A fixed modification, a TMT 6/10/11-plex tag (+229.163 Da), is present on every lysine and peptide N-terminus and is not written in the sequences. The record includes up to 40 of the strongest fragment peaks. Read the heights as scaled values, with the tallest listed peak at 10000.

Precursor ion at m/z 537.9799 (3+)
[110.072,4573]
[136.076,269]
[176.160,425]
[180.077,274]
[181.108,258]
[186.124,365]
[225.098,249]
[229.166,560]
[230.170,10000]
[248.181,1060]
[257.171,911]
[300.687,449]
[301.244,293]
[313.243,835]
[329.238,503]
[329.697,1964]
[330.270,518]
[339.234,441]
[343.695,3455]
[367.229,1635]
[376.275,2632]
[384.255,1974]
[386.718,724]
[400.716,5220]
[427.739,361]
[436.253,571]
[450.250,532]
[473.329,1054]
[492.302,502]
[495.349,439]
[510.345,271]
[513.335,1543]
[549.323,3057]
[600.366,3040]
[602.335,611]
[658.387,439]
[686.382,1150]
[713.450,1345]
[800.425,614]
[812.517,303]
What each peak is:
376.275	y1
513.335	y2
257.171	y2^2
600.366	y3
300.687	y3^2
713.450	y4
812.517	y5
329.238	b1
492.302	b2
549.323	b3
686.382	b4
343.695	b4^2
800.425	b5
400.716	b5^2
450.250	b6^2
301.244	a1
658.387	a4
225.098	SH internal
110.072	immonium H
136.076	immonium Y
230.170	tag ion
Candidate: VYGHNVISHK, probability 99%
Molecular formula: C68[13C]8H120N18[15N]2O18
Theoretical neutral mass: 1610.9299 Da
Intensity explained: 74%
Bonds covered: 9 of 9
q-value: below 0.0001
Protein match: Kelch-like protein 41 (KLHL41, F6W4S0)
Protein positions: 461-470
Neutral mass: 1610.918 Da
Stretches of unproven order: none

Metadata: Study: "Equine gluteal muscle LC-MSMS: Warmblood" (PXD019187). Sampled organism(s): Equus caballus. Conditions of this sample: strain: Warmblood; material: gluteus medius muscle; mixed groups: myofibrillar myopathy and control horses in one TMT10 set; extract: RIPA buffer protein extract, tryptic peptides. Enzymatic digestion was performed using trypsin. The instrument in this experiment was Q Exactive HF.